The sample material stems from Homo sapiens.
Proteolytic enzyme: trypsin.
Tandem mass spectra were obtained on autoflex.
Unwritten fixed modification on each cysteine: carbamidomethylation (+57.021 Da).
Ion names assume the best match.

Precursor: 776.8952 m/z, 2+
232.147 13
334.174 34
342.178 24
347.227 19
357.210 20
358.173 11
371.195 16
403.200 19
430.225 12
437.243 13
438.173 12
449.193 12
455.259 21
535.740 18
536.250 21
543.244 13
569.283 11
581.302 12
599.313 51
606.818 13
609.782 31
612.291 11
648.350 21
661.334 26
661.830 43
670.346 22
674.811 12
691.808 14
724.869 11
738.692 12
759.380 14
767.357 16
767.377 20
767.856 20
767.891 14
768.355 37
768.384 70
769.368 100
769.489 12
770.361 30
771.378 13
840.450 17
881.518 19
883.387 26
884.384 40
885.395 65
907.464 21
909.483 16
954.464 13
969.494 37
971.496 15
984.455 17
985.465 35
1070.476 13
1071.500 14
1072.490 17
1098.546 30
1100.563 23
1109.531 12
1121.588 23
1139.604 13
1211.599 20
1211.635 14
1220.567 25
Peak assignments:
* 342.18 = b3
* 371.20 = int. QLE
* 437.24 = b4-H2O
* 455.26 = b4
* 581.30 = y5-H2O
* 599.31 = y5
* 661.33 = y11-H2O++
* 661.83 = y11-NH3++
* 670.35 = y11++
* 767.89 = precursor-H2O++
* 768.38 = precursor-NH3++
* 840.45 = y7
* 969.49 = y8
* 1098.55 = y9
* 1211.64 = y10
Best match: NVQLEEQISDLHK
Certainty: 0.99
Formula: C66H109N19O24 | Calculated monoisotopic mass: 1551.7893 Da | Bonds covered: 6 of 12 | Protein's organism: Homo sapiens | Observed mass: 1551.776 Da